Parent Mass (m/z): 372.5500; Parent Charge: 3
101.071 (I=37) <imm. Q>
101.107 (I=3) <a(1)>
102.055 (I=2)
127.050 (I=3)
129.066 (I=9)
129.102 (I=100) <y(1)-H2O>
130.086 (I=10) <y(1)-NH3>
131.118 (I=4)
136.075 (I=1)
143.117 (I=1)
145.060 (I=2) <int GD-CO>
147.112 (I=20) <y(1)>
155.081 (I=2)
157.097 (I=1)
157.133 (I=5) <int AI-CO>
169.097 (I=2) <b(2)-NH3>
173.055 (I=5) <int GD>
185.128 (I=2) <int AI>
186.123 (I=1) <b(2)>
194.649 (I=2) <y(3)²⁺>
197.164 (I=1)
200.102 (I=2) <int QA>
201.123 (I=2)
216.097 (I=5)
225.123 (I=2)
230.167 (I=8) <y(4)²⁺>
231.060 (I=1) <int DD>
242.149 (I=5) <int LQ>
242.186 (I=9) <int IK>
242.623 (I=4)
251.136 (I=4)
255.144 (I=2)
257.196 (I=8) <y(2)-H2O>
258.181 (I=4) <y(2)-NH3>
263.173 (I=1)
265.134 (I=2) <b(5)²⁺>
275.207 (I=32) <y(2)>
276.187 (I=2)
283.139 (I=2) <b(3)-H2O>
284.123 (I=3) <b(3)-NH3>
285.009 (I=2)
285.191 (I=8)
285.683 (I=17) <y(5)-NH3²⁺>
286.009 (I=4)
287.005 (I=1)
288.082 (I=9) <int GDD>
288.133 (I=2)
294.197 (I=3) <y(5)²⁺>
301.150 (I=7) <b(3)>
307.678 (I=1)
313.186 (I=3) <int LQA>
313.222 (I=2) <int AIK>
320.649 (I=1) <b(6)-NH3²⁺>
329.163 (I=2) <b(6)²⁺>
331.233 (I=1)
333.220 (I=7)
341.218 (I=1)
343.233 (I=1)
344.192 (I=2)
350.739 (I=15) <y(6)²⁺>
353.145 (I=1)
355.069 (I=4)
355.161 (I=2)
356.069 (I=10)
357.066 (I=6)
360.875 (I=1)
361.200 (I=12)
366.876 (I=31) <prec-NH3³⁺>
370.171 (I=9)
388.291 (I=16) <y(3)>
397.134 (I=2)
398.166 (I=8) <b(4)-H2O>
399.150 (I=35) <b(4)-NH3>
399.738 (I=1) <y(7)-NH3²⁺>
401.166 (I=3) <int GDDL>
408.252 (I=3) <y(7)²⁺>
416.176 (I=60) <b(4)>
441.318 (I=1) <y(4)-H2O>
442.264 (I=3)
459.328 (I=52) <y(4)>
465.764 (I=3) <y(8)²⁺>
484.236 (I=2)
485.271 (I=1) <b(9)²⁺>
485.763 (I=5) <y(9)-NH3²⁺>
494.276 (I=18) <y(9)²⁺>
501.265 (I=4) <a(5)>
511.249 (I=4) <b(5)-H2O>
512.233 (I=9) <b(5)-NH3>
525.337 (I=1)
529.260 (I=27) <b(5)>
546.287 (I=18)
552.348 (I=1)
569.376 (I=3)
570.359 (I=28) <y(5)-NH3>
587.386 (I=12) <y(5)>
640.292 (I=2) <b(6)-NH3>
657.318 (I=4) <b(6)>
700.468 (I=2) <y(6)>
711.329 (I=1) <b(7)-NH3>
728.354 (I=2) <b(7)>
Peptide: KGDDLQAIKK
How sure: secure, 99%
Mods: none
Formula: C48H86N14O16
Theoretical neutral mass: 1114.6346 Da
Precursor mass error: -5.8 ppm
Share of listed intensity explained: 81%
Protein: Heterogeneous nuclear ribonucleoproteins C1/C2 (HNRNPC, P07910)
Species: Homo sapiens
Order not fixed by the main ion series: none

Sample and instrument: The sample derives from Homo sapiens. Conditions of this sample: strain: K562; material: nuclei; treatment: UV crosslinking; dose: 0.4 J/cm2 UVC; extract: serial poly(A) RNA interactome capture; method: nanoLC-MS/MS Q Exactive Plus, data-dependent; fraction: strong anion exchange pH 11. Peptides were fragmented with HCD.